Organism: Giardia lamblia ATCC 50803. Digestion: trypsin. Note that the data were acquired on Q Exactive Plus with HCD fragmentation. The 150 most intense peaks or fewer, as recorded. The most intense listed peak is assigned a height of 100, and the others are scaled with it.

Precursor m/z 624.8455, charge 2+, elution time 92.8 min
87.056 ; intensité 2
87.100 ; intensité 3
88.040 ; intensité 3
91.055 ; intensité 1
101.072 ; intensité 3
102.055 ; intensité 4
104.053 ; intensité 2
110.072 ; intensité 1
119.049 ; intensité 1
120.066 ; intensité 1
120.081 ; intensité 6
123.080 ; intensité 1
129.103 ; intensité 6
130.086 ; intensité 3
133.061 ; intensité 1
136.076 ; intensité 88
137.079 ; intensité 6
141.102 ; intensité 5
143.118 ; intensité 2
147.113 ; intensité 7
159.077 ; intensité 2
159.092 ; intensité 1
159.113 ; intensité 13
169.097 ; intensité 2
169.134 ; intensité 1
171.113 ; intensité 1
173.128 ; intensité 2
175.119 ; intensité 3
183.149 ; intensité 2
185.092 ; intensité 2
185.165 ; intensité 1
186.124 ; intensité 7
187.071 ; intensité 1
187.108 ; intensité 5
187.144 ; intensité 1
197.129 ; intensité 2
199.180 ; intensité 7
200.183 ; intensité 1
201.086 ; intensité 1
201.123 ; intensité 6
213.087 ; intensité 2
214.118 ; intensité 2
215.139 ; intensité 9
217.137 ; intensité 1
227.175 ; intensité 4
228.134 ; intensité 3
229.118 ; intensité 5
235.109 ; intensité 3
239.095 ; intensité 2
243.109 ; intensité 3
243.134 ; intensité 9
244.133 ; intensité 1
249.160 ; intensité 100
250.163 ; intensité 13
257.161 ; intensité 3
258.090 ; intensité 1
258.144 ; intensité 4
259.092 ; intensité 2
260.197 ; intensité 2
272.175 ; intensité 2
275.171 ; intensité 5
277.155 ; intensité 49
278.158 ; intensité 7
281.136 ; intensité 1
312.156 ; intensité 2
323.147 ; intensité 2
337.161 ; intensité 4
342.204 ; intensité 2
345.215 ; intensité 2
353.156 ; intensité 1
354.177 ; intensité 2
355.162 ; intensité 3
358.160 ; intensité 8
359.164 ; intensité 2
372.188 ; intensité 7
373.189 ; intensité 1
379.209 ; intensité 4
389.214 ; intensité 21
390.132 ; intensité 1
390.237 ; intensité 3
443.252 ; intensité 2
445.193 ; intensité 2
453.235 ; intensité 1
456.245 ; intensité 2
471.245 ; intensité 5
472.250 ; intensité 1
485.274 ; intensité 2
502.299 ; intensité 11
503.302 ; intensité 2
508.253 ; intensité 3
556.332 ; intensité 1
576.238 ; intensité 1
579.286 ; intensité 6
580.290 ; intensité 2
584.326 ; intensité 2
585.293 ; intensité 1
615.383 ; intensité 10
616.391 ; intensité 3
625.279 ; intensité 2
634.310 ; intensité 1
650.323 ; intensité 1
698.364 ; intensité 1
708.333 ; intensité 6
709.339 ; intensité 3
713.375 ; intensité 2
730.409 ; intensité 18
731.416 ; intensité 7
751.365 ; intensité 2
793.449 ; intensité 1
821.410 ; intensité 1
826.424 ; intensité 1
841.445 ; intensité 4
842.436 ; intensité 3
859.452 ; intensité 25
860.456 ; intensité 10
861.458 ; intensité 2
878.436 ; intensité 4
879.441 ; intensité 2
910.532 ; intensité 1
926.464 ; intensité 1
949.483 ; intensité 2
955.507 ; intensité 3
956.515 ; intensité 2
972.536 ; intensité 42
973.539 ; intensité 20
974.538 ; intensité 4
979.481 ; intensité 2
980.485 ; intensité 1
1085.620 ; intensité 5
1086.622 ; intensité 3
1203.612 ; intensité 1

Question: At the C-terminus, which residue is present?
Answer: K, lysine.

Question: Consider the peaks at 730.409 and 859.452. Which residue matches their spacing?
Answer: The interval measures 129.043 and matches glutamate (E), residue mass 129.043.

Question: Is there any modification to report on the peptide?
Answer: No, nothing to report.

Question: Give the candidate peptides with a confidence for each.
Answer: YLLEDLLNQK
Certainty: near certain

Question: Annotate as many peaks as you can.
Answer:
mz,ion
249.160,a2+
136.076,Imm-Y
277.155,b2+
972.536,y8+
859.452,y7+
389.214,y3+
973.539,y8+ M+1
730.409,y6+
250.163,a2+ M+1
502.299,y4+
615.383,y5+
860.456,y7+ M+1
215.139,internal-LE-CO
243.134,internal-LE
358.160,internal-LED
372.188,y3-NH3+
731.416,y6+ M+1
199.180,internal-LL-CO
278.158,b2+ M+1
147.113,y1+
201.123,internal-DL-CO
129.103,y1-H2O+
137.079,Imm-Y M+1
275.171,y2+
229.118,internal-DL
1085.620,y9+
471.245,internal-LLED
841.445,y7-H2O+
102.055,Imm-E
227.175,internal-LL
974.538,y8+ M+2
258.144,y2-NH3+
1086.622,y9+ M+1
243.109,internal-NQ
257.161,y2-H2O+
130.086,y1-NH3+
955.507,y8-NH3+
390.237,b3+
88.040,Imm-D
228.134,internal-LN
616.391,y5+ M+1
101.072,Imm-Q
87.056,Imm-N
485.274,y4-NH3+
342.204,internal-DLL
861.458,y7+ M+2
503.302,y4+ M+1
359.164,internal-LED M+1
456.245,internal-DLLN
956.515,y8-NH3+ M+1
373.189,y3-NH3+ M+1
472.250,internal-LLED M+1
200.183,internal-LL-CO M+1
634.310,b5+

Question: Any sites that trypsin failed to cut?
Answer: None.